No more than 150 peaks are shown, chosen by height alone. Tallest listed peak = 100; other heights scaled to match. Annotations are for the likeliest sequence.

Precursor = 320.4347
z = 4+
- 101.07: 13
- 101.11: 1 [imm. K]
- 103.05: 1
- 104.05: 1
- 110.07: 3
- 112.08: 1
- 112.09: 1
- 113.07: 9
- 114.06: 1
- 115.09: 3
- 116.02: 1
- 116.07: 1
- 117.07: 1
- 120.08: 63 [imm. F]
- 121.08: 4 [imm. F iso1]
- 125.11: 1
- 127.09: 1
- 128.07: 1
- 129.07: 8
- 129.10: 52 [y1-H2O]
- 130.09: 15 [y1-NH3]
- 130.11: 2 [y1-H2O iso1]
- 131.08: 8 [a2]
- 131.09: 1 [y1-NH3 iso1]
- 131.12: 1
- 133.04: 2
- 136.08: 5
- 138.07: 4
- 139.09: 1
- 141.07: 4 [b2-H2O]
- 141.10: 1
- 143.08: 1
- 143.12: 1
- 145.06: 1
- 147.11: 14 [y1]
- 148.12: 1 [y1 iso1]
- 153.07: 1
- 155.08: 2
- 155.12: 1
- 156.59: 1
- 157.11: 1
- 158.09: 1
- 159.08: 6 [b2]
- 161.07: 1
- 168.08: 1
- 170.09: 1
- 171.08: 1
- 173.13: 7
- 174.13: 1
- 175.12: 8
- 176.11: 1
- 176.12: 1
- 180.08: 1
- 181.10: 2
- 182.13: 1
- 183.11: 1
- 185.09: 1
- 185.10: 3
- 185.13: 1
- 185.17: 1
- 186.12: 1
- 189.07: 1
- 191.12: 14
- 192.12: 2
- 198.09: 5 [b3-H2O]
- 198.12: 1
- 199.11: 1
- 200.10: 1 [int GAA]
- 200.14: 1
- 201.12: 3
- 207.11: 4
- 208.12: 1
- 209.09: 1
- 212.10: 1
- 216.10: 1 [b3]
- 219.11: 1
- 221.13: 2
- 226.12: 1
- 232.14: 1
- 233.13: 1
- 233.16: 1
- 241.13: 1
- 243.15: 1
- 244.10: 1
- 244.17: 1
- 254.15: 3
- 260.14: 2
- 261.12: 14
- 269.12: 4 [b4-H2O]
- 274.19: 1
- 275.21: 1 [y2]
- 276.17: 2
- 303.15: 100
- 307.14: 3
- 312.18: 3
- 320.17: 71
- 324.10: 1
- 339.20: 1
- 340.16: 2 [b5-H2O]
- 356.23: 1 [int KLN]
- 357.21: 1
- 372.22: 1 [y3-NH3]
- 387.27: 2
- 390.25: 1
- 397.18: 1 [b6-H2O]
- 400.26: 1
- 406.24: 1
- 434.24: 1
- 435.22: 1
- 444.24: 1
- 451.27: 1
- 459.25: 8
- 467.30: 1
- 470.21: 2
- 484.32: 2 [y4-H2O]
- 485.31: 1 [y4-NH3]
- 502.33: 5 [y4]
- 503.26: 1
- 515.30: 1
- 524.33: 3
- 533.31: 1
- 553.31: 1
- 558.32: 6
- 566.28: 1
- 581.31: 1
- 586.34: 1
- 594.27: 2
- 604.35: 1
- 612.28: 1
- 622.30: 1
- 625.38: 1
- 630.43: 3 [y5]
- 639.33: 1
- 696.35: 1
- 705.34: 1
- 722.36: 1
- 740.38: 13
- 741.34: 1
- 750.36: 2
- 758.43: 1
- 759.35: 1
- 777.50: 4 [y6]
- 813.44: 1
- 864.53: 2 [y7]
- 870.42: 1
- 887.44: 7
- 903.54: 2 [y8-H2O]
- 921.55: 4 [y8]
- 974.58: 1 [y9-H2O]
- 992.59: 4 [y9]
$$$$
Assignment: GTGAAGSFKLNKK
Reliability: 0.99
Formula: C56H95N17O17 | Precursor mass error: +0.4 ppm | Species: Mus musculus | Observed mass: 1277.710 Da | Stretches of unproven order: G1-T2, L10-N11

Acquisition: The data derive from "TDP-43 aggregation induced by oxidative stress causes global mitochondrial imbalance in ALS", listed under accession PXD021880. The sample comes from Mus musculus. The peptides come from proteins digested with trypsin. MS/MS acquired on Q Exactive HF. Fragment peaks have been charge-reduced to 1+ wherever their charge could be determined.